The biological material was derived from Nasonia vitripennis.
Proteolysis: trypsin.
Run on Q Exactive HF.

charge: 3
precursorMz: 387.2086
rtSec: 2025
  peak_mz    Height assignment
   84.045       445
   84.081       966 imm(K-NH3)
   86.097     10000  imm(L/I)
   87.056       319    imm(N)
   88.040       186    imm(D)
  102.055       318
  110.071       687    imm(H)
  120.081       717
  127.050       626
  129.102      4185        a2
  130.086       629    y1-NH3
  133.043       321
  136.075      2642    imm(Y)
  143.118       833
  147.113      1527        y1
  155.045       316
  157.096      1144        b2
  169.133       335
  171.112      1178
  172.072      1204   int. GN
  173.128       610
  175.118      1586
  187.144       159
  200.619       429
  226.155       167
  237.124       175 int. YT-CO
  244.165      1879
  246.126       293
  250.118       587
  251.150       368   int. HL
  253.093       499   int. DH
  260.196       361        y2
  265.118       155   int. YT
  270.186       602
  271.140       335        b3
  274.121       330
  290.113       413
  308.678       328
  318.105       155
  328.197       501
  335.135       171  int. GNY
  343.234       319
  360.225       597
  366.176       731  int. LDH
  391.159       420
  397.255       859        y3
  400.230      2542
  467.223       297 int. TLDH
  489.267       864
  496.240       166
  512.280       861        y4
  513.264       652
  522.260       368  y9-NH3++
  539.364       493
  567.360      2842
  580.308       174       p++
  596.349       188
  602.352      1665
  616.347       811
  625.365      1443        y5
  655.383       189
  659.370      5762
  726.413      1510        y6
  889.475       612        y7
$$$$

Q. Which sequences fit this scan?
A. VGNYTLDHLK (very high, 99%)
Looks chimeric with: LGLENVK [z=2] - b2 171.11, y3 360.23, y4 489.27, y5 602.35, y6 659.37